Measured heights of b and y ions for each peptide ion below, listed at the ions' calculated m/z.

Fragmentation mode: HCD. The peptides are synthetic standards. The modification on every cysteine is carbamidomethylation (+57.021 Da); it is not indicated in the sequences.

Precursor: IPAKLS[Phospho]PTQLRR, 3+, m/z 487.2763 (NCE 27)
175.1190 74 y1
211.1441 74 b2
385.7352 555 y6++
410.2762 37 b4
469.2344 74 y7++
572.3627 148 y4
589.8239 185 y9++
673.4104 37 y5
673.8688 999 y11++
770.4631 74 y6

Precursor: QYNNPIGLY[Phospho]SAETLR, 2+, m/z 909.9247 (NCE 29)
175.1190 70 y1
292.1292 110 b2
389.2507 80 y3
406.1721 70 b3
518.2933 20 y4
520.2150 110 b4
617.2678 20 b5
650.3209 310 y11++
676.3624 120 y6
730.3519 50 b6
919.3921 230 y7
1032.4762 130 y8
1089.4976 999 y9
1202.5817 110 y10
1299.6344 549 y11
1413.6774 50 y12
1527.7203 30 y13

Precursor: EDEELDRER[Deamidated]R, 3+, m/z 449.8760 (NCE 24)
175.1190 50 y1
245.0768 50 b2
309.1775 150 y4++
332.2041 70 y2
366.6910 669 y5++
374.1194 10 b3
423.2330 999 y6++
461.2467 20 y3
487.7543 699 y7++
552.2756 589 y8++
609.7891 200 y9++

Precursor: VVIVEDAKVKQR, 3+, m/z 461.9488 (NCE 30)
175.1190 50 y1
199.1441 220 b2
303.1775 30 y2
312.2282 30 b3
365.2401 80 y6++
422.7536 90 y7++
431.2725 60 y3
487.2749 260 y8++
530.3409 80 y4
536.8091 519 y9++
593.3511 999 y10++
642.8853 160 y11++
658.4359 40 y5
729.4730 50 y6
844.4999 70 y7
973.5425 110 y8
1072.6110 20 y9

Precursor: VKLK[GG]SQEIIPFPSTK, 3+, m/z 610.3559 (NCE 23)
228.1707 40 b2
338.6869 220 y6++
395.2289 60 y7++
399.7452 20 b6++
432.2453 70 y4
464.2665 90 b7++
520.8086 430 b8++
577.3506 480 b9++
579.3137 20 y5
583.3926 30 b4
676.3665 999 y6
699.4112 10 b11++
789.4505 160 y7
798.4832 20 b6
801.4485 30 y13++
902.5346 40 y8
927.5258 80 b7
1031.5771 20 y9
1040.6099 160 b8
1153.6940 70 b9

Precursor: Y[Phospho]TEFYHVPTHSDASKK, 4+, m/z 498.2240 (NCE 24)
147.1128 150 y1
345.0846 150 b2
402.8790 40 y11+++
457.2335 120 y12+++
485.7513 150 y9++
506.2563 509 y13+++
535.2855 100 y10++
548.3038 20 y5
549.2705 999 y14+++
582.9531 609 y15+++
603.8149 90 y11++
685.3466 70 y12++
758.8808 110 y13++
970.4952 30 y9

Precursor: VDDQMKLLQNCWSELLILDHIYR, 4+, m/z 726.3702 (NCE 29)
175.1190 146 y1
215.1026 520 b2
294.6663 125 y4++
330.1296 114 b3
338.1823 187 y2
408.7218 114 y6++
415.7075 42 b7++
451.2664 135 y3
458.1881 125 b4
465.2638 250 y7++
521.8058 239 y8++
536.2788 21 b9++
573.2958 73 y13+++
578.3478 187 y9++
588.3253 489 y4
589.2286 135 b5
593.3002 73 b10++
611.3102 21 y14+++
642.8691 166 y10++
686.3852 635 y11++
703.3522 656 y5
717.3236 73 b6
772.0840 94 y18+++
779.4248 510 y12++
815.7642 114 y19+++
816.4363 999 y6
830.4077 229 b7
859.4402 260 y13++
896.7927 187 y21+++
916.4616 250 y14++
929.5203 833 y7
935.1351 219 y22+++
943.4918 208 b8
980.4909 83 y15++
1037.0330 52 y16++
1042.6044 427 y8
1071.5503 73 b9
1093.5750 42 y17++
1155.6885 156 y9
1157.6224 52 y18++
1185.5933 31 b10
1284.7311 83 y10
1371.7631 125 y11
1557.8424 31 y12